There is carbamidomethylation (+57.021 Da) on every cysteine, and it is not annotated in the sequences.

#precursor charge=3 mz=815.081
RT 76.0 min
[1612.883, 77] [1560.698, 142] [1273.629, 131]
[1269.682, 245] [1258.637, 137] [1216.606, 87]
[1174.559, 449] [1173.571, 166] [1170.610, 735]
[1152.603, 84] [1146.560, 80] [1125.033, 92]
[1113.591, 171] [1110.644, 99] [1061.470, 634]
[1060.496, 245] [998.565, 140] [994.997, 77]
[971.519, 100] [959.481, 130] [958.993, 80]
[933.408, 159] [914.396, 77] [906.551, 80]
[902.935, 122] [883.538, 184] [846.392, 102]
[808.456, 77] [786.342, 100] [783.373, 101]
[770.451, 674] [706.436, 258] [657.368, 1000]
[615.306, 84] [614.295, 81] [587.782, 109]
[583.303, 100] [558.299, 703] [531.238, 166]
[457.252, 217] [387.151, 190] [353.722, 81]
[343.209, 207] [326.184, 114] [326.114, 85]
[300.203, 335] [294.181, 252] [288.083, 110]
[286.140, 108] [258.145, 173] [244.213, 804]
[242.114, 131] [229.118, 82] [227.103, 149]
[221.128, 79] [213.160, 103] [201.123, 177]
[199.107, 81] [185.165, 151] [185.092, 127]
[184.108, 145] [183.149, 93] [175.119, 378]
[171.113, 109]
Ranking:
- FTVEHGN(+0.98)FQIVGDDLLVTNPAR - very likely
Modified residues: deamidation on N7 | Chemical formula: C109H167N29O35 | Calculated monoisotopic mass: 2442.2179 Da | Share of listed intensity explained: 61% | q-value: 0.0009 | Protein: Enolase 1 (ENO, P51555) | Order not fixed by the main ion series: F1-H5, G6-N7, P20-A21
Peak identities: y6 657.37, y11 1170.61, y5 558.30, y7 770.45, b9 1061.47, b10 1174.56, y1 175.12, y12 1269.68, y4 457.25, y3 343.21, internal VGDD 387.15, y8 883.54, internal TV 201.12, y10 1113.59, b9^2 531.24, b8 933.41, internal IV-CO 185.17, b14 1560.70, y9 998.57, b11 1273.63, y3-NH3 326.18, internal GDD 288.08, b10^2 587.78, internal IV 213.16, b7 786.34, y11-H2O 1152.60, internal VE 229.12, b5 614.30, a10 1146.56, a2 221.13

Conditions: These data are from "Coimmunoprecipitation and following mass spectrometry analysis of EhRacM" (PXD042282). The sample under study is from Entamoeba histolytica HM-1:IMSS. Sample details: strain: HM-1:IMSS; material: trophozoites; genotype: empty vector (pEhEx-HA mock); treatment: DSP crosslinking; medium: BIS medium; extract: anti-HA co-immunoprecipitation eluate. The proteins had been digested by trypsin. Spectrometer: Orbitrap Fusion Lumos.